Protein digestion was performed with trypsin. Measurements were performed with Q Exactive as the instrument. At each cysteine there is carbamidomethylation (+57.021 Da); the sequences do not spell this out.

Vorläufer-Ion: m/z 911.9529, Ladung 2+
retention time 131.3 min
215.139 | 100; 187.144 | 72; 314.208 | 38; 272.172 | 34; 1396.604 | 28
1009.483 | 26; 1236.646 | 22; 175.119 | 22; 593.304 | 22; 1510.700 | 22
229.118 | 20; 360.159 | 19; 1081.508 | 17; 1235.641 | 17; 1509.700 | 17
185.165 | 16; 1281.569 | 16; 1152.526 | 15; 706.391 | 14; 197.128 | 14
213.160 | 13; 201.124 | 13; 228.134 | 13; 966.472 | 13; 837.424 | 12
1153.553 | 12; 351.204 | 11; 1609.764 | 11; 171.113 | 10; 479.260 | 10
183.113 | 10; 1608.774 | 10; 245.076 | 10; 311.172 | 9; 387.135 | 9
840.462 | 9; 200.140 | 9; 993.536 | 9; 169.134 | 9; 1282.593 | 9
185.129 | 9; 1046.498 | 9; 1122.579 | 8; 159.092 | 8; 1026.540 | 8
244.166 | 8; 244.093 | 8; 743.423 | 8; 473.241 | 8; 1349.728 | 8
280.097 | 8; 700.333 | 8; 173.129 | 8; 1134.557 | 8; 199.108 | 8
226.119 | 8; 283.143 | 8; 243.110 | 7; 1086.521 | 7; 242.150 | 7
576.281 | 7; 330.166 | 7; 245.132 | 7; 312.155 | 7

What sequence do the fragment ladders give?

In neutral form, the 2+ precursor at m/z 911.9529 has a mass of 1821.891 Da.

y-ion ladder, read starting at the C-terminus, from H2O plus a proton (19.018):
y 351.204: +332.186 = residues left unassigned
y 479.260: +128.056 = Q
y 593.304: +114.044 = N
y 706.391: +113.087 = L/I
y 837.424: +131.033 = M
y 966.472: +129.048 = E
y 1081.508: +115.036 = D
y 1152.526: +71.018 = A
y 1281.569: +129.043 = E
y 1396.604: +115.035 = D
y 1509.700: +113.096 = L/I
y 1608.774: +99.074 = V
The whole peptide (MH+) lies 214.12 above the last y ion, matching possibly L/I + T

b-ion ladder, read starting at the N-terminus, from a single proton (1.007):
b2 215.139: +214.132 = possibly L/I + T
b3 314.208: +99.069 = V

That gives <gap 214.132>VLDEADEMLNQ<gap 332.186>; these steps do not settle the rest. I and L are not distinguished.

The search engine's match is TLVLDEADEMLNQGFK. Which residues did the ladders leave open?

214.132 Da is TL, whose residues add up to 214.132.
332.186 Da is GFK, whose residues add up to 332.185.
The whole peptide comes to 1821.882 Da, against 1821.891 measured.

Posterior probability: 0.99
Labelled peaks: 185.165 (int LV-CO); 187.144 (a2); 197.128 (b2-H2O); 200.140 (int LN-CO); 201.124 (int LD-CO); 213.160 (int LV); 215.139 (b2); 228.134 (int LN); 229.118 (int LD); 243.110 (int NQ); 245.076 (int DE); 245.132 (int ML); 314.208 (b3); 351.204 (y3); 479.260 (y4); 576.281 (y5-NH3); 593.304 (y5); 706.391 (y6); 837.424 (y7); 966.472 (y8); 1081.508 (y9); 1152.526 (y10); 1281.569 (y11); 1396.604 (y12); 1509.700 (y13); 1510.700 (y13 iso1); 1608.774 (y14); 1609.764 (y14 iso1)